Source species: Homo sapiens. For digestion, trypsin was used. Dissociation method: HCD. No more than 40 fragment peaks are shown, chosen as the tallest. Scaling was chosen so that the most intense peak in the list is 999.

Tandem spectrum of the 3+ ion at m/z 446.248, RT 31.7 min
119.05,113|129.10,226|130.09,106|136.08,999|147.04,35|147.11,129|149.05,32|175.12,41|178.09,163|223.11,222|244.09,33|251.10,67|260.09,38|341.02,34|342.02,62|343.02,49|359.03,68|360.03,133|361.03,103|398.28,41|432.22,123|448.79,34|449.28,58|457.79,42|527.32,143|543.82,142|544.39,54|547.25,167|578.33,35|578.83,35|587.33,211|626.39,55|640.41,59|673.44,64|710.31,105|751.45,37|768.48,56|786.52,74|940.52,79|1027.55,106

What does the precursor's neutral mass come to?
Result 1335.722 Da; calc: (m/z − 1.00728) × 3.

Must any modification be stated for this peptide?
No modification to report.

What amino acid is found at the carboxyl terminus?
That is lysine (K).

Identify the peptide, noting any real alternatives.
- YSGDQLERKLK (99%)

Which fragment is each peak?
- 136.08: imm. Y
- 129.10: y1-H2O
- 223.11: a2
- 587.33: y10++
- 543.82: y9++
- 147.11: y1
- 130.09: y1-NH3
- 786.52: y6
- 251.10: b2
- 673.44: y5
- 449.28: y7-NH3++
- 544.39: y4
- 457.79: y7++
- 398.28: internal-RKL
- 260.09: internal-SGD
- 578.83: y10-H2O++ M+1
- 578.33: y10-H2O++
- 448.79: y7-H2O++
- 244.09: internal-DQ

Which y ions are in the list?
y1, y4, y5, y6, y7, y9 and y10.

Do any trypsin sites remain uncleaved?
2 found, after R8 and K9.

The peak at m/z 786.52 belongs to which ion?
m/z 786.52 represents y6, namely the last 6 residues (LERKLK), charge 1+.